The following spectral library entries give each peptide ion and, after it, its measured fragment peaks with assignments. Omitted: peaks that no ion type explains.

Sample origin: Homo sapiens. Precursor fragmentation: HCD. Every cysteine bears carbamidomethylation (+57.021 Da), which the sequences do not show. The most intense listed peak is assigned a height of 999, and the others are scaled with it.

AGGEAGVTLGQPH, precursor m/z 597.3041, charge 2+
253.132 = 999 y2
652.348 = 589 y6
808.439 = 464 y8
235.122 = 289 y2-H2O
315.133 = 279 b4
879.477 = 277 y9
438.214 = 270 y4
551.301 = 183 y5
186.089 = 178 b3
187.074 = 167 internal-GE
244.095 = 151 internal-GGE
258.111 = 150 internal-GEA
751.418 = 135 y7
156.079 = 132 y1
287.138 = 119 a4
201.089 = 95 internal-EA
514.268 = 83 a7
386.170 = 73 b5
297.123 = 72 b4-H2O
129.067 = 69 b2
524.255 = 63 b7-H2O
425.178 = 62 b6-H2O
542.263 = 59 b7
368.160 = 59 b5-H2O
358.176 = 55 a5
364.165 = 51 y3-NH3
110.073 = 50 imm(H)
Confidence: 0.99

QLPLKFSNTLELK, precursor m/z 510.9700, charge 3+
129.102 = 999 y1-H2O
214.155 = 863 a2
645.377 = 779 y11 2+
951.516 = 579 y8
147.113 = 529 y1
260.197 = 473 y2
120.081 = 430 imm(F)
183.149 = 394 internal-LP-CO
804.447 = 377 y7
504.965 = 332 precursor-H2O 3+
540.312 = 322 y9 2+
224.139 = 322 b2-H2O
130.087 = 305 y1-NH3
1079.612 = 300 y9
430.587 = 245 y11 3+
101.071 = 199 a1
211.145 = 192 internal-LP
242.150 = 155 b2
596.850 = 143 y10 2+
717.417 = 127 y6
Confidence: 0.99

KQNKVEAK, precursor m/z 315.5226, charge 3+
129.102 = 999 y1-H2O
309.847 = 446 precursor-NH3 3+
329.182 = 397 y3-H2O
218.150 = 369 y2
147.113 = 343 y1
130.086 = 299 y1-NH3
400.221 = 279 y7-NH3 2+
347.192 = 205 y3
446.261 = 176 y4
399.727 = 162 b7 2+
354.176 = 141 b3-NH3
371.204 = 119 b3
240.134 = 104 b2-NH3
482.274 = 103 b4-NH3
499.300 = 73 b4
391.214 = 66 b7-NH3 2+
408.732 = 63 y7 2+
200.140 = 60 y2-H2O
243.145 = 56 internal-NK
201.124 = 55 y2-NH3
291.174 = 52 b5-NH3 2+
201.087 = 50 internal-EA
Confidence: 0.98